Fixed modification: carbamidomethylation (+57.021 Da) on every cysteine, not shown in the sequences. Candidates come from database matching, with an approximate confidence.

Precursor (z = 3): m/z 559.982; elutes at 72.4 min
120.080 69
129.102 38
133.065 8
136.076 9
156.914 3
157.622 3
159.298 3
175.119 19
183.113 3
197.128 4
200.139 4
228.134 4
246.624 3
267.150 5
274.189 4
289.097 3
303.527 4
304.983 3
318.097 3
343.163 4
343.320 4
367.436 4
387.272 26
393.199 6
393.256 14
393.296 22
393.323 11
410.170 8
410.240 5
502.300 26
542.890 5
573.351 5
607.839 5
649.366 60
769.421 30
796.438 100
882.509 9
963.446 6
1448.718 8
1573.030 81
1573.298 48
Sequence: AKINVNEIFFDLVR
Assignment confidence: 0.99
Elemental formula: C78H124N20O21
Calculated mass: 1676.9250 Da
Share of listed intensity explained: 55%
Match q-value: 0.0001
Protein's organism: Schistosoma mansoni
Neutral mass: 1676.924 Da
Peak identities:
120.080 69 (immonium F)
129.102 38 (n/a)
133.065 8 (n/a)
136.076 9 (n/a)
156.914 3 (n/a)
157.622 3 (n/a)
159.298 3 (n/a)
175.119 19 (y1)
183.113 3 (b2-NH3)
197.128 4 (n/a)
200.139 4 (b2)
228.134 4 (internal-IN)
246.624 3 (n/a)
267.150 5 (n/a)
274.189 4 (y2)
289.097 3 (n/a)
303.527 4 (n/a)
304.983 3 (n/a)
318.097 3 (n/a)
343.163 4 (internal-VNE)
343.320 4 (n/a)
367.436 4 (n/a)
387.272 26 (y3)
393.199 6 (n/a)
393.256 14 (n/a)
393.296 22 (n/a)
393.323 11 (n/a)
410.170 8 (internal-FFD)
410.240 5 (b4-NH3)
502.300 26 (y4)
542.890 5 (n/a)
573.351 5 (n/a)
607.839 5 (n/a)
649.366 60 (y5)
769.421 30 (b7)
796.438 100 (y6)
882.509 9 (b8)
963.446 6 (n/a)
1448.718 8 (n/a)
1573.030 81 (n/a)
1573.298 48 (n/a)

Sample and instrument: Species of origin: Schistosoma mansoni. The sample: material: esophageal fragment; time: adult, 45 days after mouse infection. Cleaved with trypsin.